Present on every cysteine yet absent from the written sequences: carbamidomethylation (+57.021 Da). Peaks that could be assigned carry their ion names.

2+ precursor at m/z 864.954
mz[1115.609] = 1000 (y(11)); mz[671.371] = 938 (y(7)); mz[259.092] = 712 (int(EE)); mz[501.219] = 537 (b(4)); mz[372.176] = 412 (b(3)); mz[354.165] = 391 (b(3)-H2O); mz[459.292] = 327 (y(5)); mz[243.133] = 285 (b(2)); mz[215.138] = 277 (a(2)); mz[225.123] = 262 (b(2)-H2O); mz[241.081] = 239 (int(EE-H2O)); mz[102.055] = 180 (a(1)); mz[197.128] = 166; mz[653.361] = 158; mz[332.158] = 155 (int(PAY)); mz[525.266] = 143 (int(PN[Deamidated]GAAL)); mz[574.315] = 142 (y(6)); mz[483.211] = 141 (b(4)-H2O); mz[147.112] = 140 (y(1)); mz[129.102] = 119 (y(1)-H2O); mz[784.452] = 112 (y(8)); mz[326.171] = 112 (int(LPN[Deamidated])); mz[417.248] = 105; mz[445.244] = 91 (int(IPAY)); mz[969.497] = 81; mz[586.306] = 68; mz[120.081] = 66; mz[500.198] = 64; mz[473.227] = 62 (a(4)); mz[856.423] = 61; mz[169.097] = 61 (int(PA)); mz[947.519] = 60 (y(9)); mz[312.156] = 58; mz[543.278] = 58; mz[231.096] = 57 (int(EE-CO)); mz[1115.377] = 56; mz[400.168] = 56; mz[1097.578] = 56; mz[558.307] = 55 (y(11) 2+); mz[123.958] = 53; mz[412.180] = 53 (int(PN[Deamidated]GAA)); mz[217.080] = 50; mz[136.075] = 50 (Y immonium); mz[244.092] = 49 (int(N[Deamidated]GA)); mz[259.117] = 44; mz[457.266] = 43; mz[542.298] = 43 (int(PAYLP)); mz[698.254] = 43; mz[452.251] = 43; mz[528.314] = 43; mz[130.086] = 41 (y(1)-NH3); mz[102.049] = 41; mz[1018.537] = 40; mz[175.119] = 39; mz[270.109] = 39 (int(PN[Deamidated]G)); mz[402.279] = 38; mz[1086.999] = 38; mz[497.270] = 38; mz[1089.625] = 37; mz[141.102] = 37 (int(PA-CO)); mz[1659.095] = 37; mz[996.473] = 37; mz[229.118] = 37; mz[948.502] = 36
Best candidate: EIEEIPAYLPN[Deamidated]GAALK (prob. 0.99)
Modifications: deamidation on N11
Molecular formula: C79H125N17O26
Explained intensity: 80%
Bond coverage: 10 of 15
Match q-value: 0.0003
Source protein: Lysine-specific demethylase 5B (KDM5B, Q9UGL1)
Measured neutral mass: 1727.893 Da
Residues whose order the peaks leave open: E1-I2, P6-A7, G12-L15

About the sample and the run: In terms of species, the sample is from Homo sapiens. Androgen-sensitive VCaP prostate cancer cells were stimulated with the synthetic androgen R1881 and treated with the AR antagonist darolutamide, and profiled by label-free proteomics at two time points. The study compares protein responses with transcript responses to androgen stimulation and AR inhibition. Sample details: strain: VCaP; material: prostate cancer cell line. Protease used: trypsin. Tandem mass spectra were obtained on Q Exactive Plus by means of HCD fragmentation.